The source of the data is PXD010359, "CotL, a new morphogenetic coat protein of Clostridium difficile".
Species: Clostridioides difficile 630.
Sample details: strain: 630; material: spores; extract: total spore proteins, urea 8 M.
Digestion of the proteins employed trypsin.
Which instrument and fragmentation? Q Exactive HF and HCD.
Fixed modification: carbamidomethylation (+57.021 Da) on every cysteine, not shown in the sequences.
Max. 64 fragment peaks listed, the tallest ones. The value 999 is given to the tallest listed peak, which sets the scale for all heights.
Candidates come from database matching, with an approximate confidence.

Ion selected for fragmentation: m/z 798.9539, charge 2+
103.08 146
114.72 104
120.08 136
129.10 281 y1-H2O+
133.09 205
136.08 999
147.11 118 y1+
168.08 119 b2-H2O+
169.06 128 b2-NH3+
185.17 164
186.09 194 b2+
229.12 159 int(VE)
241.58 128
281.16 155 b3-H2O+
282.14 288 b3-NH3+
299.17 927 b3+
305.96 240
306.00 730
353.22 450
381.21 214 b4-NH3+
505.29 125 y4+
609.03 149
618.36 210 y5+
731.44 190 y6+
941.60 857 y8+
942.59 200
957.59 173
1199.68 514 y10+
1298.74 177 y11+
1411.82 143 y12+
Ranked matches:
* QGLVEEPIILNMLK [99%]
Elemental formula: C72H125N17O21S
Theoretical neutral mass: 1595.8957 Da
Explained intensity: 56%
Bonds covered: 8 of 13
Organism: Clostridioides difficile
Measured neutral mass: 1595.893 Da